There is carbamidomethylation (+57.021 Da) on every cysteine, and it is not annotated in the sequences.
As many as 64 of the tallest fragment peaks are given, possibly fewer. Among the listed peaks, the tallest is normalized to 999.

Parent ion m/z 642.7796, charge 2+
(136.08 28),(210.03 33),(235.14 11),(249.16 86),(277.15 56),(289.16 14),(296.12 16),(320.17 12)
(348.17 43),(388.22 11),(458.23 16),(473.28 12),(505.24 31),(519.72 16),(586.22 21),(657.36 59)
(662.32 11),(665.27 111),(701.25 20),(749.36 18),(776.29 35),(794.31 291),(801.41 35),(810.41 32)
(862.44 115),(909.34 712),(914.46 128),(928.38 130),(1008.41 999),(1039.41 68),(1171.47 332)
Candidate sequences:
- IYVDECSENR 0.99
Formula: C52H81N15O21S | Mass error: -0.4 ppm | Matched intensity: 76% | Bond coverage: 7 of 9 | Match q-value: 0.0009 | Measured neutral mass: 1283.545 Da | Specificity: one end was not made by the enzyme | Residues whose order the peaks leave open: S7-E8, N9-R10
Ion assignments:
| m/z | ion |
|---|---|
| 289.16 | y2 |
| 505.24 | y4 |
| 665.27 | y5 |
| 794.31 | y6 |
| 909.34 | y7 |
| 1008.41 | y8 |
| 1171.47 | y9 |
| 277.15 | b2 |
| 249.16 | a2 |
| 136.08 | imm. Y |

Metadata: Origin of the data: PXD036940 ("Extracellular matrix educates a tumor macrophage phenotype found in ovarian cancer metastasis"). The sample originates from Homo sapiens. Sample details: clinical group: ovarian cancer metastasis; extract: ECM enrichment, urea solubilization, trypsin digest. The peptides come from proteins digested with trypsin. The spectra were recorded on Q Exactive.